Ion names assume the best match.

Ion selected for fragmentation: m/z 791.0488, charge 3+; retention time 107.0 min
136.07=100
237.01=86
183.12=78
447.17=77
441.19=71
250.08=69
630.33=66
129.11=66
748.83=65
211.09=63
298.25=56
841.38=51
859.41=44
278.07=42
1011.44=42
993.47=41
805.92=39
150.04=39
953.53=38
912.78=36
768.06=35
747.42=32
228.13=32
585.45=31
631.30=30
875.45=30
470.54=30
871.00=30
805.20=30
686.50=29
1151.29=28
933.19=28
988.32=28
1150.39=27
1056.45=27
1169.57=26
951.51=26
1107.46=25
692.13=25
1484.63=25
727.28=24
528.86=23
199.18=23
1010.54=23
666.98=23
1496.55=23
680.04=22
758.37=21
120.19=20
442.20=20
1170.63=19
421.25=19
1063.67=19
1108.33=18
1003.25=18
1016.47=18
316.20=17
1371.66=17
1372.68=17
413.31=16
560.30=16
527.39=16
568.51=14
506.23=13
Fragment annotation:
150.04 y1 +M
237.01 y2 +S
447.17 y4 +PI
560.30 y5 +L
631.30 y6 +A
875.45 y8 +IM
278.07 b2 +NY
441.19 b3 +Y
692.13 b12^2
1496.55 b13 +I
748.83 b13^2
805.20 b14^2 +I
871.00 b15^2 +M
1011.44 b18^2 +ALP
250.08 a2
136.07 imm(Y)
442.20 b3 isotope
Suggested sequence: NYYPTTDGREDAIIMALPISM
Match confidence: 99%
Modified residues: none | Molecular formula: C104H163N25O34S2 | Cleavages seen: 11 of 20 | Observed mass: 2370.125 Da | Residues the ladder does not order: N1-Y2, P4-A12

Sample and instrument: Digestion protease: trypsin. Data were collected with HCD fragmentation on Orbitrap Fusion. Expect fragment mass errors of up to 0.5 m/z.